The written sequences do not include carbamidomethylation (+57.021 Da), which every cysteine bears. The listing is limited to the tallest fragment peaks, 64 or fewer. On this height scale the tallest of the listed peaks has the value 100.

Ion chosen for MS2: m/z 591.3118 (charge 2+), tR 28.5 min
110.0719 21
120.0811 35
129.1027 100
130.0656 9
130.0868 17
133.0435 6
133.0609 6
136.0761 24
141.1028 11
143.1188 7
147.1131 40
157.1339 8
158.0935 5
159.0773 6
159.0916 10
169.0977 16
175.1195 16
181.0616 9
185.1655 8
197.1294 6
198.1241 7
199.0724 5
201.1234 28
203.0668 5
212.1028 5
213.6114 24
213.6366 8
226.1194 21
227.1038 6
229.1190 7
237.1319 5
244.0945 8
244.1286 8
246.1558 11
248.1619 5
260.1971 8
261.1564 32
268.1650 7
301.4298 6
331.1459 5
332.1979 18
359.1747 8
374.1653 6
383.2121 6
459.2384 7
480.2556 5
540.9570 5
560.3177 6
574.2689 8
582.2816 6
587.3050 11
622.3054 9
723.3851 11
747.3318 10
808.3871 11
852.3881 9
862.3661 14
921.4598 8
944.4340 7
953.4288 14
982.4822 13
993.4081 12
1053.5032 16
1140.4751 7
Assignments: 147.1131 y1, 261.1564 y2, 560.3177 y4, 723.3851 y5, 982.4822 y7, 1053.5032 y8, 459.2384 b4, 622.3054 b5, 808.3871 b6, 921.4598 b7, 129.1027 y1-H2O, 130.0868 y1-NH3, 244.1286 y2-NH3, 331.1459 int(ACV), 133.0435 immonium C(cam), 136.0761 immonium Y, 159.0916 immonium W
Rank 1: KACVYWLNK
Estimated confidence: firm
PTMs: only the fixed ones
Precursor mass error: +2.3 ppm
Matched intensity: 41%
Bond coverage: 7 of 8
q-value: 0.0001
From protein: Solute carrier family 3 member 2a (slc3a2a, F1QSI9)
Order not fixed by the main ion series: C3-V4

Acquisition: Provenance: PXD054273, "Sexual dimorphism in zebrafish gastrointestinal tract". Sample species: Danio rerio. GI tract homogenized in 1% SDS with sonication; proteins run ~2 cm into 12% SDS-PAGE, in-gel reduction, alkylation and trypsin digestion; peptides extracted with formic acid/acetonitrile; label-free LC-MS/MS on Q Exactive HF. Experimental condition: material: gastrointestinal tract. Proteins were subjected to digestion with trypsin. Tandem mass spectra were obtained on Q Exactive HF by means of HCD fragmentation.